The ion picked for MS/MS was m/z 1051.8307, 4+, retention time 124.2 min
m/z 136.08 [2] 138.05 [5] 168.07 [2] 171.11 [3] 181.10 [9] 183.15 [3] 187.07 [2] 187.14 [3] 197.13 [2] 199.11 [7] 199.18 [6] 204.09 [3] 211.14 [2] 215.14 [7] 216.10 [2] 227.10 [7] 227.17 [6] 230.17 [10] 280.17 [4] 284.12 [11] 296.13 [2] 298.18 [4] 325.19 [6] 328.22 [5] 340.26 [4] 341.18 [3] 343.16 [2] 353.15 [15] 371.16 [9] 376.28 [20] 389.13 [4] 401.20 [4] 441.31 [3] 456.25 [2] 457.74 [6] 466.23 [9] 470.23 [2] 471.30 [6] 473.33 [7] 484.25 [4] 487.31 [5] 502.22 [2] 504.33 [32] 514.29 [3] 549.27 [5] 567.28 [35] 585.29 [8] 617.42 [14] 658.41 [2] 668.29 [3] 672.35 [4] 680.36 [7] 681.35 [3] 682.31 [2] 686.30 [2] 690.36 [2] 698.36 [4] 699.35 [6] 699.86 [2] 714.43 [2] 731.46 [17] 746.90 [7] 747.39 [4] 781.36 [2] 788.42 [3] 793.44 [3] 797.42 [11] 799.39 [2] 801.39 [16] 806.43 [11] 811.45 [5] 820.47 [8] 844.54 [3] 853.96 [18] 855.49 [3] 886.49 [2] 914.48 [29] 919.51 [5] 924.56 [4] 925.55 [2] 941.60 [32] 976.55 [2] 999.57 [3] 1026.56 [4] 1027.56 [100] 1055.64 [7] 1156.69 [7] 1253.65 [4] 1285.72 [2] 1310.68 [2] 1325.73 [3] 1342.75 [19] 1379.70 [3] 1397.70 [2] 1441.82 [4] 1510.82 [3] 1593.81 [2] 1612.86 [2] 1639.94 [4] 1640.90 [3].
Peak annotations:
PT-CO internal: 171.11
PT-H2O internal: 181.10
LP-CO internal: 183.15
EG internal: 187.07
IT-CO internal: 187.14
IT-H2O internal: 197.13
PT internal: 199.11
LL-CO internal: 199.18
LP internal: 211.14
IT internal: 215.14
TN internal: 216.10
PE internal: 227.10
LL internal: 227.17
whole tag: 230.17
PTV-H2O internal: 280.17
PEG internal: 284.12
PTV internal: 298.18
NPL internal: 325.19
ITL internal: 328.22
LII internal: 340.26
PEGS internal: 371.16
y1: 376.28
TDGD internal: 389.13
ITLI internal: 441.31
y6^2: 471.30
y2-NH3: 487.31
y2: 504.33
PEGSIT internal: 585.29
y3: 617.42
b4: 672.35
y4-NH3: 714.43
y4: 731.46
b5: 801.39
y13-H2O^2: 811.45
y13^2: 820.47
y5: 844.54
a6: 886.49
b6: 914.48
y6: 941.60
a7: 999.57
b7: 1027.56
y7: 1055.64
y8: 1156.69
b9: 1253.65
y9: 1285.72
b10: 1310.68
y10-NH3: 1325.73
y10: 1342.75
b11-H2O: 1379.70
b11: 1397.70
y11: 1441.82
Top hit: (tmt)-ANQEELLPEGSITLIILLTDGDPTVGETNPLNIQK(tmt)
Posterior probability: 0.99
Modified residues: a TMT 6/10/11-plex tag on the N-terminus and a TMT 6/10/11-plex tag on K35; Chemical formula: C180[13C]8H313N43[15N]2O62; Calculated monoisotopic mass: 4203.2932 Da; Error: +0.1 ppm; Explained intensity: 66%; Bond coverage: 19 of 34; Neutral mass: 4203.294 Da; Order not shown by the fragments: A1-E4, P8-E9, I12-D22, P23-T24

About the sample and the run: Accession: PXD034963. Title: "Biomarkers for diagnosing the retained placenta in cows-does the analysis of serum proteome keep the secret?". Species: Bos taurus. Conditions of this sample: material: serum; time: 12-24 h after calving; mixed groups: retained placenta and physiologic puerperium samples plus pooled internal standard. Proteins were cut into peptides with trypsin. The measurements were made on Q Exactive.